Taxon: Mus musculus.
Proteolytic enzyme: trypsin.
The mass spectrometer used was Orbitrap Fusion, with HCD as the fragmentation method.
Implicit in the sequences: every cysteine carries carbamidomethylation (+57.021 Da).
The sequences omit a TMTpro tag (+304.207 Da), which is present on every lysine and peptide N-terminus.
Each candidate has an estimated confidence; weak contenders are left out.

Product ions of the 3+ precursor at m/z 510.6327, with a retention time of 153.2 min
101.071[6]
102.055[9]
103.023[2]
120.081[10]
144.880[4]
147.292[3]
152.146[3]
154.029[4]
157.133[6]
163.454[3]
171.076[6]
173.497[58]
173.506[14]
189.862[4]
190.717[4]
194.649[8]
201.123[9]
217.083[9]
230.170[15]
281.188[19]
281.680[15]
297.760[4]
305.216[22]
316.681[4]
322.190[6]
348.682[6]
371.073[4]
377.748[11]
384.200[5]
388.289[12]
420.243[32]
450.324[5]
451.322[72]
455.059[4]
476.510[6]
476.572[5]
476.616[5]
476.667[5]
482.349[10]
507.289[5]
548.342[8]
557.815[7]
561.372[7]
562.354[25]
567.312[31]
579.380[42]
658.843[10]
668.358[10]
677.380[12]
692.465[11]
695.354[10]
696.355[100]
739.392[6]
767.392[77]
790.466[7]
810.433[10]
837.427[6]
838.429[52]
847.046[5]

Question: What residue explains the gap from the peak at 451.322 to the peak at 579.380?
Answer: Gap 128.058: glutamine (Q), residue mass 128.059.

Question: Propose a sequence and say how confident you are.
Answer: DFEAALQK
Posterior probability: 99%
Other candidates: none in contention

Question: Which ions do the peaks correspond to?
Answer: 101.071 immonium Q, 102.055 immonium E, 120.081 immonium F, 281.680 y2-NH3^2+, 305.216 cleaved tag, 420.243 b1, 451.322 y1, 561.372 y2-H2O, 562.354 y2-NH3, 567.312 b2, 579.380 y2, 668.358 a3, 692.465 y3, 696.355 b3, 767.392 b4, 810.433 a5, 838.429 b5

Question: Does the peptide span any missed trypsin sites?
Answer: Missed sites: 0.

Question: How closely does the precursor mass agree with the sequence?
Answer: The calculated m/z equals 510.6322; accordingly, the error equals +1.1 ppm.

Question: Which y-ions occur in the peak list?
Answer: y1, y2 and y3.

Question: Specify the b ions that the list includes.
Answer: b1, b2, b3, b4 and b5.